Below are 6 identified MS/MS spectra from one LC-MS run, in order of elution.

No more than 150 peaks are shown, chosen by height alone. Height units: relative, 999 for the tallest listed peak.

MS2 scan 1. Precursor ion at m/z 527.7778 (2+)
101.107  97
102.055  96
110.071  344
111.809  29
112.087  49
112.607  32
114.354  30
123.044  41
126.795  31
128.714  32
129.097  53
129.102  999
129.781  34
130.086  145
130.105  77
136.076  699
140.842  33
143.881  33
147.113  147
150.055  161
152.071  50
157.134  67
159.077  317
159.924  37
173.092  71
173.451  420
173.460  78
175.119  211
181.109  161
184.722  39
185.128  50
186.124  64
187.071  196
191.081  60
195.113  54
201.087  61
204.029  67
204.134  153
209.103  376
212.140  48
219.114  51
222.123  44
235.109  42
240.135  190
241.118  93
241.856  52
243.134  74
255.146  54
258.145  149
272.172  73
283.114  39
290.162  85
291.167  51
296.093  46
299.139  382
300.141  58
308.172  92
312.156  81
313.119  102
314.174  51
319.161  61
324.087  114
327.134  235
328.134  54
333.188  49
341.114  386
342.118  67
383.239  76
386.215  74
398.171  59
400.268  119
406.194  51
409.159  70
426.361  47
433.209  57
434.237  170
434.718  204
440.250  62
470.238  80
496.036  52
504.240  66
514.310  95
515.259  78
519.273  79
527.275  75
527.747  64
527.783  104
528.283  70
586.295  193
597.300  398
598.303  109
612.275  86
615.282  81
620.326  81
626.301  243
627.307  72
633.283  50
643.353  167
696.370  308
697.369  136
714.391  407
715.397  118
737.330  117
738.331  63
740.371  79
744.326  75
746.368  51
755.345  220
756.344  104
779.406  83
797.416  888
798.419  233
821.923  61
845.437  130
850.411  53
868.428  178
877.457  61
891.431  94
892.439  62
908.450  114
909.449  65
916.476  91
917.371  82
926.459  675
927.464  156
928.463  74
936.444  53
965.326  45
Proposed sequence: KETVYTASR
Estimated probability: 90%
Mods: none
Formula: C45H75N13O16
Theoretical neutral mass: 1053.5455 Da
Explained intensity: 32%
Bonds covered: 7 of 8
Precursor neutral mass: 1053.541 Da
Ions assigned: a1 (101.11) | imm. E (102.06) | imm. R-17 (112.09) | imm. Y (136.08) | y1 (175.12) | b2-18 (240.14) | b2-17 (241.12) | b2 (258.15) | y3 (333.19) | y4 (434.24) | b4-18 (440.25) | parent-17(2+) (519.27) | parent(2+) (527.78) | parent(2+)+i (528.28) | y5 (597.30) | y5+i (598.30) | y6 (696.37) | y6+i (697.37) | y7-18 (779.41) | y7 (797.42) | y7+i (798.42) | y8-18 (908.45) | y8-18+i (909.45) | y8 (926.46) | y8+i (927.46) | y8+2i (928.46)

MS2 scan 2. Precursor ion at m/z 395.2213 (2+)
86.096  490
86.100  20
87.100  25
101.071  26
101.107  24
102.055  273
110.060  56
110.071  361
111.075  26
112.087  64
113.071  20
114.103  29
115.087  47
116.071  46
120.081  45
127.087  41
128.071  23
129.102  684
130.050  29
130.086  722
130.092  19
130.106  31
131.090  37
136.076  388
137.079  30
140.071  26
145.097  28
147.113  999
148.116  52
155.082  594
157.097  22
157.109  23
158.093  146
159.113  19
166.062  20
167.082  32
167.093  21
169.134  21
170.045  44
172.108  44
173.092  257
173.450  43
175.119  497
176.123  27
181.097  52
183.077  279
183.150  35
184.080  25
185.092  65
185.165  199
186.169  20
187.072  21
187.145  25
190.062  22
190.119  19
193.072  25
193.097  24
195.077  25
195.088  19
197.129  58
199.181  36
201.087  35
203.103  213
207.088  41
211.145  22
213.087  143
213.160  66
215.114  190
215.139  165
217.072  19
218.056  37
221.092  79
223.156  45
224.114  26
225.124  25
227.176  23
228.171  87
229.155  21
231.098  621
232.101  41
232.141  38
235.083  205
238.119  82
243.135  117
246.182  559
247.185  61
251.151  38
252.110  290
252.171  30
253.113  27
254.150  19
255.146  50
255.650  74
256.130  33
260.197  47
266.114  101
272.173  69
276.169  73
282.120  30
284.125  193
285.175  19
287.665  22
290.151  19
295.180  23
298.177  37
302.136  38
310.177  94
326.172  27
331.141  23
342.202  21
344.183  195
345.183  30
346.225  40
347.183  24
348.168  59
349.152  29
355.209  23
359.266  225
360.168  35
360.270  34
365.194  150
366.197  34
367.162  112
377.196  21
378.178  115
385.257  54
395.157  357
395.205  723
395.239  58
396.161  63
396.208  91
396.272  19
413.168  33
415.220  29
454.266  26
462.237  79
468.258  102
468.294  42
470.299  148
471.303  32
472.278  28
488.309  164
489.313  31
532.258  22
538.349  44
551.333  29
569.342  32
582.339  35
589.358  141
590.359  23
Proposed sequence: EATEIVK
Estimated probability: 95%
Could also be: EATELVK (5%)
These differ only by I and L, which have the same mass.
Mods: none
Formula: C34H60N8O13
Theoretical neutral mass: 788.4280 Da
Explained intensity: 39%
Bonds covered: 5 of 6
Precursor neutral mass: 788.428 Da
Ions assigned for the leading candidate: imm. L/I (86.10) | imm. L/I+i (87.10) | imm. K (101.11) | a1 (102.06) | y1-18 (129.10) | y1-17 (130.09) | y1-17+i (131.09) | y1 (147.11) | y1+i (148.12) | a2 (173.09) | b2-18 (183.08) | b2-18+i (184.08) | b2 (201.09) | y2-18 (228.17) | y2-17 (229.16) | y2 (246.18) | y2+i (247.19) | b3-18 (284.13) | y5(2+) (295.18) | b3 (302.14) | internal TEI-18 (326.17) | internal EIV (342.20) | internal TEI (344.18) | internal TEI+i (345.18) | y3 (359.27) | y3+i (360.27) | b4-18 (413.17) | internal ATEI (415.22) | y4-18 (470.30) | y4-18+i (471.30) | y4 (488.31) | y4+i (489.31) | y5 (589.36) | y5+i (590.36)

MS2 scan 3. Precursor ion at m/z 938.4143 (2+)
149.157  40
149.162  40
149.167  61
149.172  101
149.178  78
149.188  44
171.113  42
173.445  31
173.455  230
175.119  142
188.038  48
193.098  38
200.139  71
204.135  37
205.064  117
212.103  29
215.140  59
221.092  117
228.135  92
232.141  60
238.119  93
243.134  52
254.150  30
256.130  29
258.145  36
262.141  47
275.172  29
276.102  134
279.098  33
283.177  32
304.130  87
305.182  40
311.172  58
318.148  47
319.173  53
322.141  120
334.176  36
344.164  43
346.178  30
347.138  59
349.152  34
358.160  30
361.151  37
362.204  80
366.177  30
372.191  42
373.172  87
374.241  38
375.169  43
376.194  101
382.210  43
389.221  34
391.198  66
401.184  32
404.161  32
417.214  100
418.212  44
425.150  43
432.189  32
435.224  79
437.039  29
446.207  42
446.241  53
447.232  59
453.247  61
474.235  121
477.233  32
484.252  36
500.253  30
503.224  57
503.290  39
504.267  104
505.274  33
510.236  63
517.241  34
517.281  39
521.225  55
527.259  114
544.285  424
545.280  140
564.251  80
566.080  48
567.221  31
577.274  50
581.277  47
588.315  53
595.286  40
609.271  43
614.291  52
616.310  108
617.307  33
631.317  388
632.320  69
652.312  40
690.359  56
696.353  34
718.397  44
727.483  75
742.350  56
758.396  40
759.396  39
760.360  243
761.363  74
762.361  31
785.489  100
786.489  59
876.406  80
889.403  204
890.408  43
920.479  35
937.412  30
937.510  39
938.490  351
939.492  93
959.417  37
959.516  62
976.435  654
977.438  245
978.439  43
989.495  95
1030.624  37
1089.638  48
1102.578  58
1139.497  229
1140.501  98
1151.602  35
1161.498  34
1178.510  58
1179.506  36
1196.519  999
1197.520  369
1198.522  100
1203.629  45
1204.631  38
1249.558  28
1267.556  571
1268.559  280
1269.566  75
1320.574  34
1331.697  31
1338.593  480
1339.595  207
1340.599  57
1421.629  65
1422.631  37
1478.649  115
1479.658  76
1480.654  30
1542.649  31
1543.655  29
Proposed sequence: YGIGM[Oxidation]AAGYSEESPAGSGR
Estimated probability: 99%
Mods: oxidation on M5
Formula: C78H118N22O30S
Theoretical neutral mass: 1874.8105 Da
Explained intensity: 62%
Bonds covered: 17 of 18
Precursor neutral mass: 1874.814 Da
Ions assigned: internal GI (171.11) | y1 (175.12) | a2 (193.10) | internal GM[Oxidation] (205.06) | b2 (221.09) | internal GIG (228.14) | y2 (232.14) | internal SPA-18 (238.12) | internal SPA (256.13) | internal GM[Oxidation]A (276.10) | internal IGM[Oxidation] (318.15) | y3 (319.17) | b3 (334.18) | internal GM[Oxidation]AA (347.14) | internal GIGM[Oxidation] (375.17) | y4 (376.19) | b4 (391.20) | y5 (447.23) | b5-64 (474.24) | y6-17 (527.26) | y6 (544.29) | a6 (581.28) | b6 (609.27) | y7-17 (614.29) | b7-64 (616.31) | b7-64+i (617.31) | y7 (631.32) | y7+i (632.32) | y8-18 (742.35) | y8 (760.36) | y8+i (761.36) | y8+2i (762.36) | y9 (889.40) | y9+i (890.41) | y10-17 (959.42) | y10 (976.44) | y10+i (977.44) | y10+2i (978.44) | y11 (1139.50) | y11+i (1140.50) | y12-18 (1178.51) | y12-18+i (1179.51) | y12 (1196.52) | y12+i (1197.52) | y12+2i (1198.52) | y13 (1267.56) | y13+i (1268.56) | y13+2i (1269.57) | y14-18 (1320.57) | y14 (1338.59) | y14+i (1339.60) | y14+2i (1340.60) | y15-64 (1421.63) | y15-64+i (1422.63) | y16-64 (1478.65) | y16-64+i (1479.66) | y16-64+2i (1480.65) | y16 (1542.65) | y16+i (1543.66)

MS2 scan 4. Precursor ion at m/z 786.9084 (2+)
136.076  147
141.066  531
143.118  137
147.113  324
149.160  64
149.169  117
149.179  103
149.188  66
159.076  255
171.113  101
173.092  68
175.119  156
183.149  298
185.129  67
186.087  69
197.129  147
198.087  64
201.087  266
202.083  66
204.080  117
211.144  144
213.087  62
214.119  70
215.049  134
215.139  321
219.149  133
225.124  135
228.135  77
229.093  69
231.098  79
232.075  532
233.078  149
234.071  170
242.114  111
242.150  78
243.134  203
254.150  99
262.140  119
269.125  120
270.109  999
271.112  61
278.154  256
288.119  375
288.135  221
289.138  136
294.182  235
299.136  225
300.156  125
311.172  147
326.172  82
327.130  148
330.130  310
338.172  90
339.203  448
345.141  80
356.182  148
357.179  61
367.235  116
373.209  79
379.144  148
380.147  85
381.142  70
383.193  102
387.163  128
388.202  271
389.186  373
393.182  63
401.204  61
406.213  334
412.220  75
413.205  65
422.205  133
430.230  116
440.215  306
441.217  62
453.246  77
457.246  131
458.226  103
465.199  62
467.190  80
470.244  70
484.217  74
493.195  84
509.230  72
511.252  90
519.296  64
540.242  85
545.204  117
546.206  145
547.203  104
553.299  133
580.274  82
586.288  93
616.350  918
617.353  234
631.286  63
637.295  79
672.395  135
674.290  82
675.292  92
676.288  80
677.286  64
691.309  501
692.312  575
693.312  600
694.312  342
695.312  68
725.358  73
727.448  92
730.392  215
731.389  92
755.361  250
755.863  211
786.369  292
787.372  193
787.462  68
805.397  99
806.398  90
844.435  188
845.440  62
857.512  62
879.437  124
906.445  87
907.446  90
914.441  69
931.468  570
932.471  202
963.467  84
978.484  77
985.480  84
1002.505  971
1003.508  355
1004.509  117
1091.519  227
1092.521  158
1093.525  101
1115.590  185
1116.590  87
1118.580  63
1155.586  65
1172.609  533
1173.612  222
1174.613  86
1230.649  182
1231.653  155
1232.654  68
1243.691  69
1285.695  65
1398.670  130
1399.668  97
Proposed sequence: GTELGIASNNPIQMK
Estimated probability: 99%
Mods: none
Formula: C66H113N19O23S
Theoretical neutral mass: 1571.7977 Da
Explained intensity: 43%
Bonds covered: 13 of 14
Precursor neutral mass: 1571.802 Da
Ions assigned: b2-18 (141.07) | y1 (147.11) | b2 (159.08) | internal GIA (242.15) | b3-18 (270.11) | b3-18+i (271.11) | y2 (278.15) | b3 (288.12) | internal ELG (300.16) | internal PIQ (339.20) | a4 (373.21) | b4-18 (383.19) | internal ASNN (387.16) | y3-18 (388.20) | y3-17 (389.19) | b4 (401.20) | y3 (406.21) | a5 (430.23) | b5-18 (440.22) | b5-18+i (441.22) | internal NPIQ (453.25) | b5 (458.23) | internal PIQM (470.24) | y4 (519.30) | b6-18 (553.30) | y5 (616.35) | y5+i (617.35) | y6 (730.39) | y6+i (731.39) | y7 (844.44) | y7+i (845.44) | y8-17 (914.44) | y8 (931.47) | y8+i (932.47) | y9-17 (985.48) | y9 (1002.51) | y9+i (1003.51) | y9+2i (1004.51) | y10 (1115.59) | y10+i (1116.59) | y11-17 (1155.59) | y11 (1172.61) | y11+i (1173.61) | y11+2i (1174.61) | y12 (1285.70)

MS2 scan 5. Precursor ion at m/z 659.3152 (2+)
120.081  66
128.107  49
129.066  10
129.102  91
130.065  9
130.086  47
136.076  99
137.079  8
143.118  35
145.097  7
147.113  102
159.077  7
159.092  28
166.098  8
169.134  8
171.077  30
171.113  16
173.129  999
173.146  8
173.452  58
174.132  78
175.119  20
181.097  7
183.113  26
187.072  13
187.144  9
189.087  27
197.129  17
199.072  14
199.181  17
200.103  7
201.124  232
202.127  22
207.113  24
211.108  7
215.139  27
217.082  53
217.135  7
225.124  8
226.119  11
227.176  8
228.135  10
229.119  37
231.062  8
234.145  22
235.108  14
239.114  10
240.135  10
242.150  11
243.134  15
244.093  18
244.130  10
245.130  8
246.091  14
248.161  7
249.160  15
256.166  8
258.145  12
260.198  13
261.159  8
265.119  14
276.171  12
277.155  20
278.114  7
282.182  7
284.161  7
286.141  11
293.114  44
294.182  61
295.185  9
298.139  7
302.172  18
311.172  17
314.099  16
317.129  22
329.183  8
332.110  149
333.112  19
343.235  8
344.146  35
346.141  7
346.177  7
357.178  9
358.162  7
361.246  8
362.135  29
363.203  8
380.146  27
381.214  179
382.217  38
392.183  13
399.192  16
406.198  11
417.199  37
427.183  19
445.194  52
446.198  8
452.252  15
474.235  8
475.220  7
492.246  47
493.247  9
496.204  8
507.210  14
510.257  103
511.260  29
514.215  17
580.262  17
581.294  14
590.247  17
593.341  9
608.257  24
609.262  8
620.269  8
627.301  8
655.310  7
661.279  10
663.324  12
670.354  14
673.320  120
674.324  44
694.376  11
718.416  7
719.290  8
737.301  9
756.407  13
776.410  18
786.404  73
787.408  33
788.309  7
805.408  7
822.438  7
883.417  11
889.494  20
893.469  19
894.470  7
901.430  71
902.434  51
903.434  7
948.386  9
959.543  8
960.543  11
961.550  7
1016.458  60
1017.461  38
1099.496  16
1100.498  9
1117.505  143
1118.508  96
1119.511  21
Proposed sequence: SITDDLYESFK
Estimated probability: 99%
Mods: none
Formula: C59H88N12O22
Theoretical neutral mass: 1316.6136 Da
Explained intensity: 79%
Bonds covered: 9 of 10
Precursor neutral mass: 1316.616 Da
Ions assigned: imm. F (120.08) | y1-18 (129.10) | y1-17 (130.09) | imm. Y (136.08) | imm. Y+i (137.08) | y1 (147.11) | a2 (173.13) | a2+i (174.13) | b2-18 (183.11) | internal IT-28 (187.14) | internal TD-28 (189.09) | internal IT-18 (197.13) | internal TD-18 (199.07) | b2 (201.12) | b2+i (202.13) | internal SF-28 (207.11) | internal IT (215.14) | internal TD (217.08) | internal DL (229.12) | internal DD (231.06) | internal SF (235.11) | internal YE-28 (265.12) | y2-18 (276.17) | y2-17 (277.16) | b3-18 (284.16) | internal YE (293.11) | y2 (294.18) | y2+i (295.19) | b3 (302.17) | internal TDD-18 (314.10) | internal TDD (332.11) | internal TDD+i (333.11) | internal DDL (344.15) | internal YES-18 (362.14) | y3-18 (363.20) | internal YES (380.15) | y3 (381.21) | y3+i (382.22) | internal DLY (392.18) | b4-18 (399.19) | internal LYE (406.20) | b4 (417.20) | internal ITDD (445.19) | internal ITDD+i (446.20) | y4-18 (492.25) | y4-18+i (493.25) | internal DDLY (507.21) | y4 (510.26) | y4+i (511.26) | b5-18 (514.22) | b6-18 (627.30) | y5-18 (655.31) | y5 (673.32) | y5+i (674.32) | y6 (786.40) | y6+i (787.41) | y7-18 (883.42) | y7 (901.43) | y7+i (902.43) | y7+2i (903.43) | y8 (1016.46) | y8+i (1017.46) | y9-18 (1099.50) | y9-18+i (1100.50) | y9 (1117.51) | y9+i (1118.51) | y9+2i (1119.51)

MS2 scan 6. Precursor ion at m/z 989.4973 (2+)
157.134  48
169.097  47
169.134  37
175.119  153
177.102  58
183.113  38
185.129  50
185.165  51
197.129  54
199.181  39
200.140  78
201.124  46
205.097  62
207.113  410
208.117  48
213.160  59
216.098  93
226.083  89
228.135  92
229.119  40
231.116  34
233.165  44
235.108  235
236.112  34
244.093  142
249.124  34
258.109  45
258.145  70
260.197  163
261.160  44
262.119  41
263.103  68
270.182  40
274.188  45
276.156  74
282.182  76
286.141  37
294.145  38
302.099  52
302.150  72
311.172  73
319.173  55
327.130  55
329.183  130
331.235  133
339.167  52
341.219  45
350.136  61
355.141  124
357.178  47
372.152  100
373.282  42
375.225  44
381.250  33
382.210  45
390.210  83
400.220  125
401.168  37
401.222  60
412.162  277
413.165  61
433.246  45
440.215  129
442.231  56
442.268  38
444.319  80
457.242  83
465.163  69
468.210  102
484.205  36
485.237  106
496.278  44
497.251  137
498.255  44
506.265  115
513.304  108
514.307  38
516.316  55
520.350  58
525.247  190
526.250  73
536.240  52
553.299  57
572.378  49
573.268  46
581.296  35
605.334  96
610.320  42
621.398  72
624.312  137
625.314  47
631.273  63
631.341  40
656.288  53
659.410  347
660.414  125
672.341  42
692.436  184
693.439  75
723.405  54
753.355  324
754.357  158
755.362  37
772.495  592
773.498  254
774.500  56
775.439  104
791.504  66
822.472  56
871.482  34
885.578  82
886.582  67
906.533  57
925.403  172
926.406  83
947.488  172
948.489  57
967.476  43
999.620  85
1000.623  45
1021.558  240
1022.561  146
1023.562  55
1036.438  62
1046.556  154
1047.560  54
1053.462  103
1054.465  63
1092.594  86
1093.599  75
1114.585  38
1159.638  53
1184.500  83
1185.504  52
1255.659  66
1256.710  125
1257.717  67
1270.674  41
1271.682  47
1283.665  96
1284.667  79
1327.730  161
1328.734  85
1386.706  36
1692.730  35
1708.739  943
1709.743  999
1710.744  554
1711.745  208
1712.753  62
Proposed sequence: GFGSTNSPAIVGDGIVMVEK
Estimated probability: 90%
Mods: none
Formula: C86H140N22O29S
Theoretical neutral mass: 1976.9877 Da
Explained intensity: 9%
Bonds covered: 11 of 19
Precursor neutral mass: 1976.980 Da
Ions assigned: a2 (177.10) | b2 (205.10) | y2-18 (258.15) | b3 (262.12) | y2 (276.16) | y3 (375.23) | y4 (506.27) | y5 (605.33) | y7 (775.44) | y9 (947.49) | y9+i (948.49) | y10 (1046.56) | y10+i (1047.56) | y11 (1159.64) | y13 (1327.73) | y13+i (1328.73)

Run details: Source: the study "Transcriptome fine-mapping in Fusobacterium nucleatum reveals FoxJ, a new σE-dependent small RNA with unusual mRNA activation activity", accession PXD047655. The origin of the sample is Fusobacterium nucleatum subsp. nucleatum ATCC 23726. Sample conditions: strain: ATCC 23726; material: cells; genome: NZ_CP028109.1. The proteins had been digested by trypsin. Acquisition details: instrument Orbitrap Fusion, fragmentation HCD.